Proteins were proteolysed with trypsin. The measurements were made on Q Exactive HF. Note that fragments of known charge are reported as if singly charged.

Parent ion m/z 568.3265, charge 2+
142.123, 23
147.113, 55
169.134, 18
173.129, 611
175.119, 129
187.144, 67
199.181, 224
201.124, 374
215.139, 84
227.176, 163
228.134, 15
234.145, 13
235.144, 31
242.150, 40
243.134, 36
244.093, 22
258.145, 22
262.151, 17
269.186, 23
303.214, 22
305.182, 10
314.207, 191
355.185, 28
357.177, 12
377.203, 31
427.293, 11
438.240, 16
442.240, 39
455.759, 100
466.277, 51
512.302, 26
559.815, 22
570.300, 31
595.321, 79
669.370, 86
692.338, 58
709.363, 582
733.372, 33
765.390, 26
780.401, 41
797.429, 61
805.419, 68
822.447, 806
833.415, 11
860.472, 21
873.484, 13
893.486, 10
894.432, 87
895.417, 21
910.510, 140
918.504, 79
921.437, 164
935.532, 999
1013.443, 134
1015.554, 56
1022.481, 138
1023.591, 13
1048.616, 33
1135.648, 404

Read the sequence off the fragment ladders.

At charge 2+, a precursor m/z of 568.3265 gives a neutral mass of 1134.638 Da.

Reading the y ions from the C-terminus, with water plus a proton (19.018) as the start:
y1 175.119: +156.101 = R
y2 303.214: +128.095 = K
y3 466.277: +163.063 = Y
y4 595.321: +129.044 = E
y5 709.363: +114.042 = N
y6 822.447: +113.084 = L/I
y7 935.532: +113.085 = L/I
y8 1048.616: +113.084 = L/I
Gap from the last y ion to MH+: 87.03 = S

Beginning at a proton (1.007), read the b ions from the N-terminus:
b2 201.124: +200.117 = a gap that may be L/I + S, or T + V (this step gives no order)
b3 314.207: +113.083 = L/I
b4 427.293: +113.086 = L/I

SIILNEYKR, calculated mass 1134.640 Da, is the peptide that was matched. The mass differences alone cannot distinguish L from I.

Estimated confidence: near certain
Annotated peaks: 173.129 (a2), 175.119 (y1), 199.181 (int II-CO), 201.124 (b2), 227.176 (int II), 228.134 (int LN), 244.093 (int NE), 303.214 (y2), 314.207 (b3), 355.185 (y5++), 357.177 (int LNE), 427.293 (b4), 466.277 (y3), 559.815 (precursor-NH3++), 595.321 (y4), 692.338 (y5-NH3), 709.363 (y5), 805.419 (y6-NH3), 822.447 (y6), 918.504 (y7-NH3), 935.532 (y7), 1048.616 (y8), 1135.648 (precursor)